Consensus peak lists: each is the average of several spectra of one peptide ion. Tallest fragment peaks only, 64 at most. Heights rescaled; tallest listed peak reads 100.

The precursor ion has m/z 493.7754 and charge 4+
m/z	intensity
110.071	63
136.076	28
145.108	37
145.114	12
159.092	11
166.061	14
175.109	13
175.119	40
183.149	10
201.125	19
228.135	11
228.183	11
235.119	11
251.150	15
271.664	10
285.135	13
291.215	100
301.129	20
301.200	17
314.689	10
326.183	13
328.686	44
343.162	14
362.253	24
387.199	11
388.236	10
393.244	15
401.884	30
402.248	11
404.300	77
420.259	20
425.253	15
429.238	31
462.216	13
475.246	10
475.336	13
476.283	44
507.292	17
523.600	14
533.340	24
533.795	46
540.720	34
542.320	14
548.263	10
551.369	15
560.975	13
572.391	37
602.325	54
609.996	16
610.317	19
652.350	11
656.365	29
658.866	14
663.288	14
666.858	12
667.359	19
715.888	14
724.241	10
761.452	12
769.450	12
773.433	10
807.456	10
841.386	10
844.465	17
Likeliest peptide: (+144.10)-FHLNLHDK(+144.10)C(+57.02)DIK(+144.10)
Probability: 0.99
PTMs: an iTRAQ 4-plex tag on the N-terminus, an iTRAQ 4-plex tag on K8, carbamidomethylation on C9 and an iTRAQ 4-plex tag on K12
Molecular formula: C80[13C]9H142N23[15N]3O22S
Explained intensity: 52%
Backbone bonds with an ion: 9 of 11
Order not shown by the fragments: K8-D10
Peak identities: 291.215 (y1) | 404.300 (y2) | 110.071 (imm H) | 602.325 (y7^2) | 533.795 (y6^2) | 476.283 (y5^2) | 328.686 (b4^2) | 145.108 (cleaved tag) | 429.238 (b2) | 401.884 (y7^3) | 656.365 (b4) | 251.150 (HL internal) | 542.320 (b3) | 663.288 (DK(+144.10)C(+57.02)D internal) | 658.866 (y8^2) | 715.888 (y9^2) | 523.600 (b10^3) | 560.975 (y11^3) | 769.450 (b5) | 228.135 (LN internal) | 548.263 (DK(+144.10)C(+57.02) internal) | 271.664 (b3^2) | 388.236 (DK(+144.10) internal)

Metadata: The sample was sourced from Plasmodium falciparum. Fragmentation used: HCD.